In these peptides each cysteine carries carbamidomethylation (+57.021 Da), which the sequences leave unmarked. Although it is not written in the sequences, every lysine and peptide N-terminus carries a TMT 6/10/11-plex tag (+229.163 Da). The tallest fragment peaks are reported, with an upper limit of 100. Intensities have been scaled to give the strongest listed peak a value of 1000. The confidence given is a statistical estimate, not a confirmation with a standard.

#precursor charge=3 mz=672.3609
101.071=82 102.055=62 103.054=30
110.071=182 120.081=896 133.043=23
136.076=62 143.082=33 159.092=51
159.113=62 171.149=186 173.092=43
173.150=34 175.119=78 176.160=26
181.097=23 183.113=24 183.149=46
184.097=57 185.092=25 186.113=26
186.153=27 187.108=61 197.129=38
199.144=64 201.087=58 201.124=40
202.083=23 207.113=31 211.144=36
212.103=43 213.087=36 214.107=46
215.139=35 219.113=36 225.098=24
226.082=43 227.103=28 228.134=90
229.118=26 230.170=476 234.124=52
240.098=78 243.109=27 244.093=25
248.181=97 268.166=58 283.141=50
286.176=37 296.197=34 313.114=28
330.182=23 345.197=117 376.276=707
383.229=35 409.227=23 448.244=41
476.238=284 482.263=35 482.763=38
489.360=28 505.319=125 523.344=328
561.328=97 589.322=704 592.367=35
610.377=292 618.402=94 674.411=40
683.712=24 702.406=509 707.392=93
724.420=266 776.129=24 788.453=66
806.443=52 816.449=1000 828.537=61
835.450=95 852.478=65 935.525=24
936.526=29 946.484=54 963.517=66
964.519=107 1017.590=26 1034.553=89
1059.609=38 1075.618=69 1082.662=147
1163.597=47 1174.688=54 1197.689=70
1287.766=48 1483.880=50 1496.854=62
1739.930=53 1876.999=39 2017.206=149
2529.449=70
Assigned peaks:
imm. Q: 101.071
imm. E: 102.055
imm. F: 120.081
internal-AE-CO: 173.092
internal-AE: 201.087
internal-NS: 202.083
internal-FA: 219.113
internal-LN: 228.134
whole tag: 230.170
internal-QN: 243.109
b1: 345.197
y1: 376.276
a2: 448.244
b2: 476.238
y6-H2O(2+): 482.263
y6-H2O(2+) 13C: 482.763
y2: 523.344
a3: 561.328
b3: 589.322
y3-H2O: 592.367
y3: 610.377
a4: 674.411
b4: 702.406
y4-NH3: 707.392
y4: 724.420
a5: 788.453
b5: 816.449
y5-NH3: 835.450
y5: 852.478
a6: 935.525
b6-NH3: 946.484
b6: 963.517
b7: 1034.553
b8: 1163.597
Best hit: DMILNFAEQNSFK (0.99)
PTMs: only the fixed ones
Chemical formula: C85[13C]8H145N19[15N]2O26S
Intensity explained: 66%
Bond coverage: 12 of 12
Taxon: Homo sapiens
Measured neutral mass: 2014.061 Da
Residues the ladder does not order: none

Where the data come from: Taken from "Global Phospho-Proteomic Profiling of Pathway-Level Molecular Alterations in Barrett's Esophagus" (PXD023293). Taxonomy: Homo sapiens. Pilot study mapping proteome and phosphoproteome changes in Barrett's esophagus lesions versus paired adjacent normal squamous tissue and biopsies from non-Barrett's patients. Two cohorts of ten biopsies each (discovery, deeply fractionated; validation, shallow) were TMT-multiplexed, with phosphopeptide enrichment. Sample details: material: esophageal biopsy; multiplexed: Barrett's esophagus, paired adjacent normal and non-Barrett's control biopsies. Digestion enzyme: trypsin. Acquired on Q Exactive HF-X. Processing: isotope clusters collapsed and converted to charge 1; other peaks left as measured.